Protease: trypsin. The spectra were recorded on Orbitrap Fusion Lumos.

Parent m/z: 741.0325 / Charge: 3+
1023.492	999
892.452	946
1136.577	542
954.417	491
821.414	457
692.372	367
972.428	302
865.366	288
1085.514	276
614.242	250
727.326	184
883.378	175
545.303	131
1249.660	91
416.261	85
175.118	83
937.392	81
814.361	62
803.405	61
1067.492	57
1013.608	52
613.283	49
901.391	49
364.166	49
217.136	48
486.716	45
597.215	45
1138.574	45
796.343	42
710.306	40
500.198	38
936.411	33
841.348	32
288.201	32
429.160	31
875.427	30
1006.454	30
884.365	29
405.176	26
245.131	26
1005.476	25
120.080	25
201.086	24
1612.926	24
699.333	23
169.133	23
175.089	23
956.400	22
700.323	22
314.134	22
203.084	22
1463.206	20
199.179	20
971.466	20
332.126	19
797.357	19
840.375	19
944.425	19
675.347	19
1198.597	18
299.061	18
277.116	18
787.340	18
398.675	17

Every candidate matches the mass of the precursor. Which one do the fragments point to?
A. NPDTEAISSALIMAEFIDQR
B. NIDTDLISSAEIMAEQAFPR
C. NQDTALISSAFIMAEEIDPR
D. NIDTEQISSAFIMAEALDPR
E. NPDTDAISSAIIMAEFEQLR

Answer: E (NPDTDAISSAIIMAEFEQLR). b and y ions matched to peaks: 2 for A, 1 for B, 1 for C, 1 for D and 17 for E.

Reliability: near certain, 98%
Peak labels:
ion	m/z
y8	1023.49
y7	892.45
y9	1136.58
b10-H2O	954.42
y6	821.41
y5	692.37
b10	972.43
b11	1085.51
b6	614.24
b7	727.33
b9-H2O	883.38
y4	545.30
y10	1249.66
y3	416.26
y1	175.12
b8	814.36
y6-H2O	803.41
b11-H2O	1067.49
PDTDAI internal	613.28
b9	901.39
IM-CO internal	217.14
b6-NH3	597.22
b8-H2O	796.34
b7-NH3	710.31
PDTDA internal	500.20
y2	288.20
PDTD internal	429.16
y7-NH3	875.43
b9-NH3	884.37
FEQ internal	405.18
IM internal	245.13
immonium F	120.08
AE internal	201.09
a7	699.33
MA-CO internal	175.09
PDT internal	314.13
MA internal	203.08
MAE internal	332.13
y5-NH3	675.35
b12	1198.60
EF internal	277.12